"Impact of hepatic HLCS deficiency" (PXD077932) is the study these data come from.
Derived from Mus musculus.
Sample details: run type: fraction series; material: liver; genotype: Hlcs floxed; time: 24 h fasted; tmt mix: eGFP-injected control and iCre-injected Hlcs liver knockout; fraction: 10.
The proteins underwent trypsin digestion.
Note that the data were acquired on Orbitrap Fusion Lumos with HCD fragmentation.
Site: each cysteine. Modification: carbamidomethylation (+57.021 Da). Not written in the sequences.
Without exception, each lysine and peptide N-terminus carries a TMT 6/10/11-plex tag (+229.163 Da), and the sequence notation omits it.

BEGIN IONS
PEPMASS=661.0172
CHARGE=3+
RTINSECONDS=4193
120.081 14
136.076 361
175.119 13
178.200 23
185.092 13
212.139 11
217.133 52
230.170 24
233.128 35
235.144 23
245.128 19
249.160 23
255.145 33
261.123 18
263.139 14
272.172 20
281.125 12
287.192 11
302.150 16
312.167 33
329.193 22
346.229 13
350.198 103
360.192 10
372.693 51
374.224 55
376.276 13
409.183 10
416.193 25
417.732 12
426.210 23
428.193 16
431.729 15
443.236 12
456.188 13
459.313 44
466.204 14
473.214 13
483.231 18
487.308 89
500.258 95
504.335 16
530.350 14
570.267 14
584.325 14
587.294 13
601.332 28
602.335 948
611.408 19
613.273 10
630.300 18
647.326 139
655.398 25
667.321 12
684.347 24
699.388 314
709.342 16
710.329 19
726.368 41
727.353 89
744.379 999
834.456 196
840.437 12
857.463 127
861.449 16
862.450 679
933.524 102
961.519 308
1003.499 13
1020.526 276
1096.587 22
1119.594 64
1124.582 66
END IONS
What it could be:
- GSIDPYVYLPFGNGPR	0.99
Modified residues: only the fixed ones
Chemical formula: C90[13C]4H138N21[15N]O25
Theoretical neutral mass: 1980.0308 Da
Matched intensity: 91%
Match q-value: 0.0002
Observed mass: 1980.030 Da
Labelled peaks: 175.119: y1 | 272.172: y2 | 329.193: y3 | 443.236: y4 | 500.258: y5 | 647.326: y6 | 744.379: y7 | 372.693: y7²⁺ | 857.463: y8 | 1020.526: y9 | 1119.594: y10 | 287.192: b1 | 374.224: b2 | 487.308: b3 | 602.335: b4 | 699.388: b5 | 862.450: b6 | 961.519: b7 | 1124.582: b8 | 255.145: y2-NH3 | 312.167: y3-NH3 | 426.210: y4-NH3 | 483.231: y5-NH3 | 630.300: y6-NH3 | 727.353: y7-NH3 | 840.437: y8-NH3 | 1003.499: y9-NH3 | 584.325: b4-H2O | 346.229: a2 | 459.313: a3 | 834.456: a6 | 933.524: a7 | 1096.587: a8 | 217.133: internal PF-CO | 233.128: internal PY-CO | 235.144: internal YV-CO | 245.128: internal PF | 261.123: internal PY | 263.139: internal YV | 302.150: internal PFG | 360.192: internal PYV | 416.193: internal PFGN | 473.214: internal PFGNG | 570.267: internal PFGNGP | 120.081: imm(F) | 136.076: imm(Y) | 230.170: tag ion